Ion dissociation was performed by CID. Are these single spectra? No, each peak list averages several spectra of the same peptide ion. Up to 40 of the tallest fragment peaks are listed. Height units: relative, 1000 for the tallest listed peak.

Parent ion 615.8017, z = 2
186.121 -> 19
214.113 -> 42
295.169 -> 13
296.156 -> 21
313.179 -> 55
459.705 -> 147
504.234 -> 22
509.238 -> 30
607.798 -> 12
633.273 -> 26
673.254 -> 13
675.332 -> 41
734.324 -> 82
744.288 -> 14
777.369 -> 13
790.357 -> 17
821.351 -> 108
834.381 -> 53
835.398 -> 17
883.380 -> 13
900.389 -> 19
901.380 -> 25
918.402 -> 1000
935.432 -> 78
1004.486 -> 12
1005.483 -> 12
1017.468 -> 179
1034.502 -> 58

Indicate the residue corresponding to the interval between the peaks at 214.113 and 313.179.
With a residue mass of 99.068, valine (V) matches the gap of 99.066.

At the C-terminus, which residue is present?
Arginine, i.e. R.

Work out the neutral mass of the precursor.
1229.589 Da, obtained as 2 × (m/z − 1.00728).

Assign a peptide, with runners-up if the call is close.
NVVPSTEEEAR (prob. 0.99)

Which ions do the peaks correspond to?
186.121: a2, 214.113: b2, 295.169: b3-H2O, 296.156: b3-NH3, 313.179: b3, 459.705: y8²⁺, 504.234: y4, 509.238: y9²⁺, 633.273: y5, 673.254: int(PSTEEE), 734.324: y6, 821.351: y7, 900.389: y8-H2O, 901.380: y8-NH3, 918.402: y8, 1017.468: y9

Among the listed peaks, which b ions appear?
b2 and b3.

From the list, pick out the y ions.
y4, y5, y6, y7, y8 and y9.